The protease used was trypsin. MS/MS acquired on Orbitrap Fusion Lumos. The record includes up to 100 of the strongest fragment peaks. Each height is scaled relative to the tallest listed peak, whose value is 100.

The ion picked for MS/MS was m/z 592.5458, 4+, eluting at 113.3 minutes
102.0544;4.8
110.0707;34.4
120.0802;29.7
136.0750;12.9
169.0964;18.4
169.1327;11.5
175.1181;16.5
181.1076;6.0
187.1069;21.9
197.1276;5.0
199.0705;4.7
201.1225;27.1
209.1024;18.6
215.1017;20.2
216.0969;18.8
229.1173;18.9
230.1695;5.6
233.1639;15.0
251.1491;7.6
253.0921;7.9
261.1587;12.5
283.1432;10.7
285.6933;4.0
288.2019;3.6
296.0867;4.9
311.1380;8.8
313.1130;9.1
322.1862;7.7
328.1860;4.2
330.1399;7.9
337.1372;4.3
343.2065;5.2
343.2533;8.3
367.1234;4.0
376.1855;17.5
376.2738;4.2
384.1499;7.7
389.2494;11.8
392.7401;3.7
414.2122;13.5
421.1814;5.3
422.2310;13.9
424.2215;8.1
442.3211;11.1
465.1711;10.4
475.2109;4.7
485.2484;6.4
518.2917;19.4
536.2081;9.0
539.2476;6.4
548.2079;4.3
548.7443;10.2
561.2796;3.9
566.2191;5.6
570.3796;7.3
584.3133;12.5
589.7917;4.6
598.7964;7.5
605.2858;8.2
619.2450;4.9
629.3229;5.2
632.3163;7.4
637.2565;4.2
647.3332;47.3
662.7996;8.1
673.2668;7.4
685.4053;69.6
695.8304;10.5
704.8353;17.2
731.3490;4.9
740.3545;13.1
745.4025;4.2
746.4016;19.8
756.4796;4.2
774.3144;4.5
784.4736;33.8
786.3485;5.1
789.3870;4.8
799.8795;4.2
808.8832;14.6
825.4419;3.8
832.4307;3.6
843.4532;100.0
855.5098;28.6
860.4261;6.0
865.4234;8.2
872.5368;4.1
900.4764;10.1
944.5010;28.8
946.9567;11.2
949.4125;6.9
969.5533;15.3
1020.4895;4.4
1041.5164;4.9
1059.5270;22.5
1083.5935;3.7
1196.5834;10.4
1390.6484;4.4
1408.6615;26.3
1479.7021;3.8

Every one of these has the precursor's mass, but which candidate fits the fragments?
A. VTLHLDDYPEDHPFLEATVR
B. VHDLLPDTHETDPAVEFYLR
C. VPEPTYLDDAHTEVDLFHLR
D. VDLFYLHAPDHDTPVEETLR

D (VDLFYLHAPDHDTPVEETLR). b and y ions matched to peaks: 2 for A, 3 for B, 5 for C and 22 for D.

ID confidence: 99%
Annotated peaks: 102.0544 immonium E, 110.0707 immonium H, 120.0802 immonium F, 136.0750 immonium Y, 169.0964 int. AP, 169.1327 int. PV-CO, 175.1181 y1, 181.1076 int. HA-CO, 187.1069 a2, 197.1276 int. PV, 201.1225 int. DL-CO, 209.1024 int. HA, 215.1017 b2, 229.1173 int. DL, 233.1639 int. LF-CO, 251.1491 int. LH, 253.0921 int. DH, 261.1587 int. LF, 283.1432 int. FY-CO, 288.2019 y2, 311.1380 int. FY, 322.1862 int. LHA, 328.1860 b3, 376.1855 int. DLF, 389.2494 y3, 414.2122 int. YLH, 421.1814 int. HAPD, 422.2310 y7++, 424.2215 int. LFY, 465.1711 int. PDHD, 485.2484 int. YLHA, 518.2917 y4, 539.2476 int. DLFY, 561.2796 int. FYLH, 566.2191 int. PDHDT, 589.7917 y10-H2O++, 598.7964 y10++, 629.3229 y5-H2O, 647.3332 y5, 695.8304 y12-H2O++, 704.8353 y12++, 731.3490 y13-H2O++, 740.3545 y13++, 746.4016 y6, 799.8795 y14-H2O++, 808.8832 y14++, 825.4419 y7-H2O, 843.4532 y7, 865.4234 y15++, 944.5010 y8, 946.9567 y16++, 1020.4895 y17++, 1041.5164 y9-H2O, 1059.5270 y9, 1196.5834 y10, 1390.6484 y12-H2O, 1408.6615 y12, 1479.7021 y13